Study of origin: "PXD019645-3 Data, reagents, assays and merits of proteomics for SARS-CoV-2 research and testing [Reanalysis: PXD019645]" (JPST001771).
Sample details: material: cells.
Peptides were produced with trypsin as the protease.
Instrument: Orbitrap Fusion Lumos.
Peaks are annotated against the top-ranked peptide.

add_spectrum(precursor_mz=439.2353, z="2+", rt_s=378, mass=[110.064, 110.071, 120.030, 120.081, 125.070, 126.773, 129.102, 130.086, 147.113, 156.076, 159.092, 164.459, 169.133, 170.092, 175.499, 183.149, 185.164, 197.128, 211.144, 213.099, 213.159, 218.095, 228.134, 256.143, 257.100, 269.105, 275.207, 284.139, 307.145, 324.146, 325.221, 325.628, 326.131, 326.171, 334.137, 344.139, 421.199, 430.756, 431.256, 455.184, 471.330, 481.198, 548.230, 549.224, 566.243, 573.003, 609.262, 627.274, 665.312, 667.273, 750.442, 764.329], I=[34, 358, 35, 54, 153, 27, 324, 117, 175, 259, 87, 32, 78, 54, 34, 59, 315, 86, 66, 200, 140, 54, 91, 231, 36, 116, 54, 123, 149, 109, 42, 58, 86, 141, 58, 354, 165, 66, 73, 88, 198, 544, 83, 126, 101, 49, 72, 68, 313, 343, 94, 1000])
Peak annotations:
147.113: y1 +K
307.145: y2 +C[Carbamidomethyl]
566.243: y4 +QM
665.312: y5 +V
213.159: b2 +VL
129.102: y1-18
130.086: y1-17
548.230: y4-18
185.164: a2
Proposed sequence: VLVQMC[Carbamidomethyl]K (confidence 0.90)
Formula: C37H68N10O10S2
Monoisotopic mass: 876.4561 Da
Precursor error: -0.1 ppm
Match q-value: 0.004
Precursor neutral mass: 876.456 Da
Residues the ladder does not order: V1-L2, Q4-M5